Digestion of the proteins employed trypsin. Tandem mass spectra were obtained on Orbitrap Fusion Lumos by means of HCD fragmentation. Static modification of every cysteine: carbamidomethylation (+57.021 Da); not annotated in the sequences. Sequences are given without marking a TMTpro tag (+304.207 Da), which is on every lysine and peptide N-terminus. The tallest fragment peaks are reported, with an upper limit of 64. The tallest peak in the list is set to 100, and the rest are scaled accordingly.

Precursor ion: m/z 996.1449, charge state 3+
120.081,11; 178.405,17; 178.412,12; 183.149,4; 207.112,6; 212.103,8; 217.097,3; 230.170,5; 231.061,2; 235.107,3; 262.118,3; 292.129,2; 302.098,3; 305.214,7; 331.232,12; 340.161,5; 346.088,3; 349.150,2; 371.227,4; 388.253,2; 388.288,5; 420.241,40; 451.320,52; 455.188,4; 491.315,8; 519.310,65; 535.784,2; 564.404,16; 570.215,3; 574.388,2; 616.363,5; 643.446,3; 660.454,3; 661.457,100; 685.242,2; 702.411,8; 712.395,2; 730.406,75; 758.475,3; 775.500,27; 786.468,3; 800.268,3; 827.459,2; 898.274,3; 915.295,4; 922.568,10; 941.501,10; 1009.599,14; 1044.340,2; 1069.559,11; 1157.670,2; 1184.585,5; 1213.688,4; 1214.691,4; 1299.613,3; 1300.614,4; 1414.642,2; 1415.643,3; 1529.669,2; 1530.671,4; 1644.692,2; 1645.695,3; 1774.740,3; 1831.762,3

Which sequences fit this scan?
DVPNPNQDDDDDEGFSFNPLK
Certainty: 99%

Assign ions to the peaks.
451.320 (y1+) | 564.404 (y2+) | 661.457 (y3+) | 331.232 (y3++) | 775.500 (y4+) | 388.253 (y4++) | 922.568 (y5+) | 1009.599 (y6+) | 1213.688 (y8+) | 420.241 (b1+) | 519.310 (b2+) | 616.363 (b3+) | 730.406 (b4+) | 827.459 (b5+) | 941.501 (b6+) | 1069.559 (b7+) | 1184.585 (b8+) | 1299.613 (b9+) | 1414.642 (b10+) | 1529.669 (b11+) | 1644.692 (b12+) | 643.446 (y3-H2O+) | 758.475 (y4-NH3+) | 712.395 (b4-H2O+) | 491.315 (a2+) | 702.411 (a4+) | 207.112 (internal FS-CO) | 212.103 (internal PN) | 217.097 (internal FS-H2O) | 231.061 (internal DD) | 235.107 (internal FS) | 262.118 (internal FN) | 292.129 (internal GFS) | 302.098 (internal DEG) | 340.161 (internal PNQ) | 346.088 (internal DDD) | 349.150 (internal SFN) | 455.188 (internal PNQD) | 570.215 (internal PNQDD) | 685.242 (internal PNQDDD) | 120.081 (imm. F) | 305.214 (intact tag) | 1214.691 (y8+ isotope) | 1300.614 (b9+ isotope) | 1415.643 (b10+ isotope) | 1645.695 (b12+ isotope)